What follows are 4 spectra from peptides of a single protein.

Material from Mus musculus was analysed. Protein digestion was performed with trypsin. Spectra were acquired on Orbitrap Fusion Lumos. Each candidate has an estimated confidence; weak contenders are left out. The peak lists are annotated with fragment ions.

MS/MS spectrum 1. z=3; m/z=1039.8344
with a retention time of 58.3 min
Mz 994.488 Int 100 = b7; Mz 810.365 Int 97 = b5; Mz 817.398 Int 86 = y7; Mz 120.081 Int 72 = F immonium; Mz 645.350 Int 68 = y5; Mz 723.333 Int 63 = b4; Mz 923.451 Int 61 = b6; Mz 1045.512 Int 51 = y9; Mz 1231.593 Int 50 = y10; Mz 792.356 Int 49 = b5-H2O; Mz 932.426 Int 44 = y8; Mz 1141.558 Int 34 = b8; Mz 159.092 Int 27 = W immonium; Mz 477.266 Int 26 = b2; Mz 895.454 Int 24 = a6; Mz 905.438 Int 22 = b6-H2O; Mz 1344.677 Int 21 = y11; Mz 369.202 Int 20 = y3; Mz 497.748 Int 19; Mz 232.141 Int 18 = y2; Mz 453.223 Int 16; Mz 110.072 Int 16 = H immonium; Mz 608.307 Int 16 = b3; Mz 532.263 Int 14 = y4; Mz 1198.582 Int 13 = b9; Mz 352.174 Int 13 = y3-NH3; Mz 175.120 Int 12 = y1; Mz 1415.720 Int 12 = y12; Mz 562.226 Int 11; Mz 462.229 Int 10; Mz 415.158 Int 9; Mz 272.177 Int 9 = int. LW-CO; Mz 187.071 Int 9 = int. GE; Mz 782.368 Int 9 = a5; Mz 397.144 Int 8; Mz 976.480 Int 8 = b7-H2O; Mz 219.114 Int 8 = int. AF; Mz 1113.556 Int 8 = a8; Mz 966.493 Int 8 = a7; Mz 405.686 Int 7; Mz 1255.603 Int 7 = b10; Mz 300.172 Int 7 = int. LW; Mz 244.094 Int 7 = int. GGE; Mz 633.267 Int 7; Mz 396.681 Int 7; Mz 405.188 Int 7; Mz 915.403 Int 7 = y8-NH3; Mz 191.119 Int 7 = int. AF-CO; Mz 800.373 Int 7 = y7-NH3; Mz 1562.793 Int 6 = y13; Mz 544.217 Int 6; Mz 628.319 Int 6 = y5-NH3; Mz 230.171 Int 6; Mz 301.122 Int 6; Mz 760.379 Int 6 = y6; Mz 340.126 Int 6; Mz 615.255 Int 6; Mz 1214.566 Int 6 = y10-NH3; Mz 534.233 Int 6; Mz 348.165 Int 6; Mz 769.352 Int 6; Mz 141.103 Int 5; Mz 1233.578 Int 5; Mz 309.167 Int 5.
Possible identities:
1) (+304.21)-GDMDSLAFGGGGGEFALWLDGDLYHGR - very high

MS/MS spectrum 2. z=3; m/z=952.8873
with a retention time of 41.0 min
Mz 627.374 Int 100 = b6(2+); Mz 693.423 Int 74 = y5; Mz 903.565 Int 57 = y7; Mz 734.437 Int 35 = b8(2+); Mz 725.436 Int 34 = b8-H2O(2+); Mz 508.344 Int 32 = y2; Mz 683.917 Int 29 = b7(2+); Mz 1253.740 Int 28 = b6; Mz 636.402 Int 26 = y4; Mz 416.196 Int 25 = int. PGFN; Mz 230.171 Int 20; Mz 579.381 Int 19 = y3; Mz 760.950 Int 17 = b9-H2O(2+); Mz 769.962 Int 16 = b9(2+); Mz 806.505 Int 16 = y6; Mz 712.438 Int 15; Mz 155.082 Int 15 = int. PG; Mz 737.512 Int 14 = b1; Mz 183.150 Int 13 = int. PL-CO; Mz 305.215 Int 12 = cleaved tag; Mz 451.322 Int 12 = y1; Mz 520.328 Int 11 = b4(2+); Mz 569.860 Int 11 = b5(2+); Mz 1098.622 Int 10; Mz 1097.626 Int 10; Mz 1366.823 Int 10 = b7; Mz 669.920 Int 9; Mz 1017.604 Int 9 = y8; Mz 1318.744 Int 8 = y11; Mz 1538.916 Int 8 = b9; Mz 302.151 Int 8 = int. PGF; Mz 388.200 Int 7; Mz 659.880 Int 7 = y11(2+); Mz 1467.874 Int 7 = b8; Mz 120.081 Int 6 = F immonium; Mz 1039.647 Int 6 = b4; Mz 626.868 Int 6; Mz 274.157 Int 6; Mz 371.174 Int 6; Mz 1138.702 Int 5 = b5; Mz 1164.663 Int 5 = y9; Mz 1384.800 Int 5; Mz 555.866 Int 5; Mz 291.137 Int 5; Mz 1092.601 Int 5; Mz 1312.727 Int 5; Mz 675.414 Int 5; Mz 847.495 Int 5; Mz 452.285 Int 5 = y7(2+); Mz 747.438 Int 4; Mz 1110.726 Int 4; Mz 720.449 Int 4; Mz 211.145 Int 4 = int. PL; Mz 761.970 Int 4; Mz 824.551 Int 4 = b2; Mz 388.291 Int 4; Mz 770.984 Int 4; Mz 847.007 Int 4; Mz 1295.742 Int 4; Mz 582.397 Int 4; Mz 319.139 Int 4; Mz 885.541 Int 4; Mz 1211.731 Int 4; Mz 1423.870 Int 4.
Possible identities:
1) (+304.21)-K(+304.21)SQSVDITAPGFNPLGGAGK(+304.21) - very high

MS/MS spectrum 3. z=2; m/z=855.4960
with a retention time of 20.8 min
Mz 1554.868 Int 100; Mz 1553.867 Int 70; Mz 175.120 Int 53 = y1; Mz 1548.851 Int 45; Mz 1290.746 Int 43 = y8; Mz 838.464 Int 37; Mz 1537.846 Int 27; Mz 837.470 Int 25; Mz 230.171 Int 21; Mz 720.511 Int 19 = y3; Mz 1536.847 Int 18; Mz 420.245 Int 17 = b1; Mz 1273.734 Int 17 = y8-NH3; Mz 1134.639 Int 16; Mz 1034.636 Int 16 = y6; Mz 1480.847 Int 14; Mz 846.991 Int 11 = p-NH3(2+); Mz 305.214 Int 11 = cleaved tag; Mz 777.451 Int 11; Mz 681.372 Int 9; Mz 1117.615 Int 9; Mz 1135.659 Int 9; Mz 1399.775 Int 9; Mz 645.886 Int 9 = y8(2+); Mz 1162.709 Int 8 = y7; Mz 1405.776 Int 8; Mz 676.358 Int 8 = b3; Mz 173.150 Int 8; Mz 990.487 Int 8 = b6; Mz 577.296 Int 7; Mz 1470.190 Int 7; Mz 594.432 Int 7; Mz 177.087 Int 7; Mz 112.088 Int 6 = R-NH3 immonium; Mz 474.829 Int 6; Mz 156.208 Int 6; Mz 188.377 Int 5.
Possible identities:
1) (+304.21)-DQQGQELK(+304.21)R - very high

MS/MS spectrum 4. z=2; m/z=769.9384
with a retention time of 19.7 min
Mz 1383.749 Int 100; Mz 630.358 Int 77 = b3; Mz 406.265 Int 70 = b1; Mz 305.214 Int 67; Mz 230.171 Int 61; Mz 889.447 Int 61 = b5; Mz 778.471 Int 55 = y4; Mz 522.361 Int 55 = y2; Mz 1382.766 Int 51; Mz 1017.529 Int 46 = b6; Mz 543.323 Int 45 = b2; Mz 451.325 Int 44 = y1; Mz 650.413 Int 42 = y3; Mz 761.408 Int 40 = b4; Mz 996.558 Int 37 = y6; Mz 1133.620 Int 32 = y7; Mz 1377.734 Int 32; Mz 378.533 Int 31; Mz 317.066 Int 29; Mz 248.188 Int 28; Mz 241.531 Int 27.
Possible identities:
1) (+304.21)-THSMQQAK(+304.21) - very high

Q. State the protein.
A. Oxidation resistance protein 1 (Oxr1, Q4KMM3).

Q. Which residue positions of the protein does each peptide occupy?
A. KSQSVDITAPGFNPLGGAGK (12-31), DQQGQELKR (478-486), THSMQQAK (501-508), GDMDSLAFGGGGGEFALWLDGDLYHGR (811-837).

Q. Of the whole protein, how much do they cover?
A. The protein has 866 residues and they cover 64 of them (7%).